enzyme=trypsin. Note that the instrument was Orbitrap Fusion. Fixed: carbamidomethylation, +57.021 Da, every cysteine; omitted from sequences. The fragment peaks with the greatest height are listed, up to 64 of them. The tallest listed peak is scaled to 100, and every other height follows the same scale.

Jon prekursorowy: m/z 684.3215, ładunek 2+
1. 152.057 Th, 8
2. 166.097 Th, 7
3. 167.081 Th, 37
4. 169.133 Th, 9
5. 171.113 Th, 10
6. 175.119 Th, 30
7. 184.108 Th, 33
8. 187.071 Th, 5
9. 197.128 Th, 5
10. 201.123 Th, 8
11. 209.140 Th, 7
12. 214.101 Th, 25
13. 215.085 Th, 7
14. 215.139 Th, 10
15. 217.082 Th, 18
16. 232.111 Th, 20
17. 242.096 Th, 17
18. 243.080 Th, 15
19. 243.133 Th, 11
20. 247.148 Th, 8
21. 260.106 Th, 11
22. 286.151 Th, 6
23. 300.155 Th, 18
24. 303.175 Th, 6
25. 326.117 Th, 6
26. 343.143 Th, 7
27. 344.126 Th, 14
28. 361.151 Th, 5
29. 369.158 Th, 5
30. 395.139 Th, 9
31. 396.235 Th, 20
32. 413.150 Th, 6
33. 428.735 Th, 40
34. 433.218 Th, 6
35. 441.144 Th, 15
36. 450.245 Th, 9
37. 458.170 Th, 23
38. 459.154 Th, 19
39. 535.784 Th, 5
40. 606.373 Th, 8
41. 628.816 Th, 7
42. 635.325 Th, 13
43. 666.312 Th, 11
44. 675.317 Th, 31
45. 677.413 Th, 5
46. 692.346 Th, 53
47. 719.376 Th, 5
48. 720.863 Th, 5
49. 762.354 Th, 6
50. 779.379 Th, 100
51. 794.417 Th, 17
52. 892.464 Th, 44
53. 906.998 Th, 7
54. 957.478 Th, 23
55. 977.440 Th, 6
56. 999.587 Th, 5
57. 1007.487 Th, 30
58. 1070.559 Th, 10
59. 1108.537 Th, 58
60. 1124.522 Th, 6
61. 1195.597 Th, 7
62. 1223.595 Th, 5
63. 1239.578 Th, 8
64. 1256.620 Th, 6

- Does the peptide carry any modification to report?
  No reportable modification.

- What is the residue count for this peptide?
  12 residues long.

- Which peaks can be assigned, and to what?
  175.119 (y1) | 303.175 (y2) | 450.245 (y3) | 635.325 (y5) | 692.346 (y6) | 779.379 (y7) | 892.464 (y8) | 1007.487 (y9) | 1108.537 (y10) | 1239.578 (y11) | 260.106 (b2) | 361.151 (b3) | 286.151 (y2-17) | 433.218 (y3-17) | 762.354 (y7-17) | 242.096 (b2-18) | 243.080 (b2-17) | 343.143 (b3-18) | 344.126 (b3-17) | 458.170 (b4-18) | 459.154 (b4-17) | 232.111 (a2) | 675.317 (precursor-18^2) | 201.123 (int. LS) | 217.082 (int. TD)

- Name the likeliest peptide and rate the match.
  QMTDLSGGQFQR - confident

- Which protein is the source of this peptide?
  Zinc import ATP-binding protein ZnuC (znuC, Q5LUR8, Ruegeria pomeroyi), residues 118 to 129.

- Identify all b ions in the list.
  b2 and b3.